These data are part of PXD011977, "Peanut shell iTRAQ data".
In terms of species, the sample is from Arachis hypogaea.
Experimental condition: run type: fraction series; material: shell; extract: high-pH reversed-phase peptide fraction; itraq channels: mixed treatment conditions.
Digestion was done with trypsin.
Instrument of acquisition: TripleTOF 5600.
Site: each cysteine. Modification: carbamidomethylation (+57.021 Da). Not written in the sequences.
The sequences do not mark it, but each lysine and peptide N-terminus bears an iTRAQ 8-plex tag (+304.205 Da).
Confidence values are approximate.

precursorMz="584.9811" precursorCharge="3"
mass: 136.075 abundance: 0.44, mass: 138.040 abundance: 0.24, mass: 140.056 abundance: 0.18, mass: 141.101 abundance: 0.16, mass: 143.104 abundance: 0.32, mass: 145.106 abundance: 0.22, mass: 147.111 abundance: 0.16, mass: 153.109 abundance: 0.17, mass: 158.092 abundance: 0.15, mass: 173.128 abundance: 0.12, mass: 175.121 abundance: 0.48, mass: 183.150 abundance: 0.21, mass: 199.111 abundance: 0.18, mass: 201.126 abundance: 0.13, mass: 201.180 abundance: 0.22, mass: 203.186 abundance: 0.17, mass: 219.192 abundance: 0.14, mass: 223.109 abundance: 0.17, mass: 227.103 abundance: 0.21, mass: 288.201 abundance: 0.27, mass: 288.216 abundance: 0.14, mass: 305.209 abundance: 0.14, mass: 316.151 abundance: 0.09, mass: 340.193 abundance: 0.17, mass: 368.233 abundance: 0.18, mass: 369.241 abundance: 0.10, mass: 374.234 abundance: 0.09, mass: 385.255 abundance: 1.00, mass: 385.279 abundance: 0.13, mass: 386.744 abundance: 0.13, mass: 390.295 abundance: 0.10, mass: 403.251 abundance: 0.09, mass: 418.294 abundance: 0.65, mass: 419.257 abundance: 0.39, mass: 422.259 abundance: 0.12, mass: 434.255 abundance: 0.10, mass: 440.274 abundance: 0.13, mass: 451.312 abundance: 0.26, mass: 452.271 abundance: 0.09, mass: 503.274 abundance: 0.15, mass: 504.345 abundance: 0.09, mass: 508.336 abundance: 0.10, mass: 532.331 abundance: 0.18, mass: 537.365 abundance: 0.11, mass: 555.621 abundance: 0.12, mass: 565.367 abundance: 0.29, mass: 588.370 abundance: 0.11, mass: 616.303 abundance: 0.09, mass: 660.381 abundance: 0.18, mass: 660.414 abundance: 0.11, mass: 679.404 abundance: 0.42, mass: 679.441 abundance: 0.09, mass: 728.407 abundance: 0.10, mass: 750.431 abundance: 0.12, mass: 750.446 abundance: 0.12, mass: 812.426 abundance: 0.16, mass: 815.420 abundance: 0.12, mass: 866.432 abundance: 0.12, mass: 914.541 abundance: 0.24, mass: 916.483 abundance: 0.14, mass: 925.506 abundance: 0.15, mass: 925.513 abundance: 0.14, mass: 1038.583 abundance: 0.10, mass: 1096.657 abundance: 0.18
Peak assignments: 175.121 y1 +R | 288.201 y2 +L | 385.255 y3 +P | 728.407 y6 +LDD | 815.420 y7 +S | 916.483 y8 +T | 418.294 b1 +L | 565.367 b2 +F | 679.404 b3 +N | 750.446 b4 +A | 158.092 y1-NH3 | 368.233 y3-NH3 | 390.295 a1 | 537.365 a2 | 316.151 int SLD
Plausible peptides: {"LFNASTSLDDPLR": "confident, 99%"}
Chemical formula: C70[13C]7H125N20[15N]O25
Precursor error: -8.3 ppm
Cleavages seen: 10 of 12
Precursor neutral mass: 1751.921 Da
Order not fixed by the main ion series: L8-D10